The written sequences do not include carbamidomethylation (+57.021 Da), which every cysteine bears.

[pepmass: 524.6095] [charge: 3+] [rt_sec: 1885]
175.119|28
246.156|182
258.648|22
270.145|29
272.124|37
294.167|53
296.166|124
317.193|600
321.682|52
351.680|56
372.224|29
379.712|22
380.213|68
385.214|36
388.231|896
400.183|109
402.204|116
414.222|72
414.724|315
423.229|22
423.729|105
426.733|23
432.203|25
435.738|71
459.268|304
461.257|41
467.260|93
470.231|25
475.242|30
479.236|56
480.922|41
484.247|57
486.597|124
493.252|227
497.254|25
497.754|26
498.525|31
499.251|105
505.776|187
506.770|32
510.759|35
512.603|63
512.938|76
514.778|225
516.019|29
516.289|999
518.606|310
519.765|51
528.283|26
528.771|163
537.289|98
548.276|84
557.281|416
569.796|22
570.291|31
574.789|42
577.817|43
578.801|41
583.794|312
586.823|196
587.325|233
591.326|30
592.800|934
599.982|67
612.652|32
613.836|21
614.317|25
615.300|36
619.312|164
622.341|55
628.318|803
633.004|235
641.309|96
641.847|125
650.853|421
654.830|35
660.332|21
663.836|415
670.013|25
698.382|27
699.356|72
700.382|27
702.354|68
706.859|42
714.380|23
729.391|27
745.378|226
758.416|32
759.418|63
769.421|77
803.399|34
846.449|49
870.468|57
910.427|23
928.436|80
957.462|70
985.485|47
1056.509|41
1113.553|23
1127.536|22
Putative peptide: GDVGAVKAATDAGAAAAR - confident
Molecular formula: C64H110N22O24
Share of listed intensity explained: 74%
Bond coverage: 15 of 17
Observed mass: 1570.807 Da
Order not fixed by the main ion series: G1-D2, K7-A8
Peak labels: y1 = 175.12 | y2 = 246.16 | y3 = 317.19 | y4 = 388.23 | y5 = 459.27 | y6 = 516.29 | y6++ = 258.65 | y7 = 587.33 | y7++ = 294.17 | y8 = 702.35 | y8++ = 351.68 | y9 = 803.40 | y9++ = 402.20 | y12++ = 537.29 | y13++ = 586.82 | y14++ = 622.34 | y15++ = 650.85 | y16++ = 700.38 | y16+++ = 467.26 | b3 = 272.12 | b5 = 400.18 | b6 = 499.25 | b8 = 698.38 | b9 = 769.42 | b9++ = 385.21 | b10 = 870.47 | b10++ = 435.74 | b11++ = 493.25 | b12++ = 528.77 | b13 = 1113.55 | b13++ = 557.28 | b14++ = 592.80 | b15++ = 628.32 | b16++ = 663.84 | b17++ = 699.36 | y12-H2O++ = 528.28 | y13-H2O++ = 577.82 | y15-H2O++ = 641.85 | b10-H2O++ = 426.73 | b11-H2O++ = 484.25 | b12-H2O++ = 519.77 | b13-H2O++ = 548.28 | b14-H2O++ = 583.79 | b15-H2O++ = 619.31 | b16-H2O++ = 654.83 | prec-H2O+++ = 518.61 | KAAT internal = 372.22

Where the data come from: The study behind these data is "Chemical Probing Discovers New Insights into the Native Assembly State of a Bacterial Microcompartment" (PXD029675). The biological source of the sample is Salmonella enterica subsp. enterica serovar Typhimurium str. LT2. Sample conditions: strain: LT2; treatment: DSSO cross-linker. Proteins were cut into peptides with trypsin. The peptide ions were fragmented by CID; the mass spectrometer was Orbitrap Fusion Lumos.